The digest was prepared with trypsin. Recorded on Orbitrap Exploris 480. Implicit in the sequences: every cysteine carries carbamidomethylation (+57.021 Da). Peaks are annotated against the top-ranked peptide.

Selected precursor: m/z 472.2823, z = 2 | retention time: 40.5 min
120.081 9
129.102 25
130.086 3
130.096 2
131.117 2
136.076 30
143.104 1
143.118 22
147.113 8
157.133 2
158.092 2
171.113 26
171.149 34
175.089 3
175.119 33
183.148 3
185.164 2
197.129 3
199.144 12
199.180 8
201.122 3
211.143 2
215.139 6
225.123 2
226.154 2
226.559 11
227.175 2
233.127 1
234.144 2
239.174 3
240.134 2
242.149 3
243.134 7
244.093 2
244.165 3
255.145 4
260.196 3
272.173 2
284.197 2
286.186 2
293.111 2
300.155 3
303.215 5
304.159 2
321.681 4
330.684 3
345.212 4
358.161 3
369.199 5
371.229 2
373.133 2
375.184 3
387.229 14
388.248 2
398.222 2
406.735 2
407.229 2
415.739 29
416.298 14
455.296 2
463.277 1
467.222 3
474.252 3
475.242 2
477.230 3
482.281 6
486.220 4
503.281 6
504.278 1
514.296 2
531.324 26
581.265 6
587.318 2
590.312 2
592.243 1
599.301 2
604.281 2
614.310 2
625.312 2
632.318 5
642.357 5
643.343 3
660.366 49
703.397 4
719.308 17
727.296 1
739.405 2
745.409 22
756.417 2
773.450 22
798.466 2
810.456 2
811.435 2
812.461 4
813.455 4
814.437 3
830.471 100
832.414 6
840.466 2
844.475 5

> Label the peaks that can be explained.
- y1 +R, 175.119
- y2 +K, 303.215
- y3 +L, 416.298
- y4 +D, 531.324
- y5 +E, 660.366
- y5++, 330.684
- y6 +L, 773.450
- y6++, 387.229
- y7 +G, 830.471
- y7++, 415.739
- b2 +IG, 171.113
- b3 +L, 284.197
- y1-NH3, 158.092
- y2-NH3, 286.186
- y4-NH3, 514.296
- y5-H2O, 642.357
- y5-NH3, 643.343
- y5-H2O++, 321.681
- y6-NH3, 756.417
- y7-H2O, 812.461
- y7-H2O++, 406.735
- y7-NH3++, 407.229
- a2, 143.118
- precursor-H2O++, 463.277
- int LE-CO, 215.139
- int LE-H2O, 225.123
- int LE, 243.134
- int GLE, 300.155
- int LED, 358.161

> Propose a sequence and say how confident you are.
IGLEDLKR, confident, 99%

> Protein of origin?
Small ribosomal subunit biogenesis GTPase RsgA (rsgA, H9UEP7), residues 150 to 157.